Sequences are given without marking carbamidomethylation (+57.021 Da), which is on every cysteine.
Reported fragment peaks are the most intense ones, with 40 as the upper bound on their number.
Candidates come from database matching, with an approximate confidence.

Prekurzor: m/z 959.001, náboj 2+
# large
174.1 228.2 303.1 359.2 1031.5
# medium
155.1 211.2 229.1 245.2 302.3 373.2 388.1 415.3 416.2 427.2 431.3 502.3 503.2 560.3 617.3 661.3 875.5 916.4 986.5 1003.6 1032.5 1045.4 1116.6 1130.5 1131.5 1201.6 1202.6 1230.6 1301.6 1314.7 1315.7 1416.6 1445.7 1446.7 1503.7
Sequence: VQMIMLAVGEVEDSIFK(+8.01)
ID confidence: confident, 99%
Monoisotopic mass: 1915.9879 Da
Neutral mass: 1915.987 Da
Ions assigned: {"155.1": "y1", "211.2": "b2-NH3", "228.2": "b2", "302.3": "y2", "359.2": "b3", "415.3": "y3", "502.3": "y4", "617.3": "y5", "1031.5": "y9", "1032.5": "y9 isotope", "1130.5": "y10", "1131.5": "y10 isotope", "1201.6": "y11", "1202.6": "y11 isotope", "1314.7": "y12", "1315.7": "y12 isotope", "1445.7": "y13", "1446.7": "y13 isotope"}

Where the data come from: The sample material stems from Homo sapiens. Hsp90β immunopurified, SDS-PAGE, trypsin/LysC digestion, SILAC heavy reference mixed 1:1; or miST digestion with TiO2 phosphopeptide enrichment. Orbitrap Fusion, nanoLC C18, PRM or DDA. Data were collected on Orbitrap Fusion. Fragment masses are of low resolution, good to about 0.5 m/z.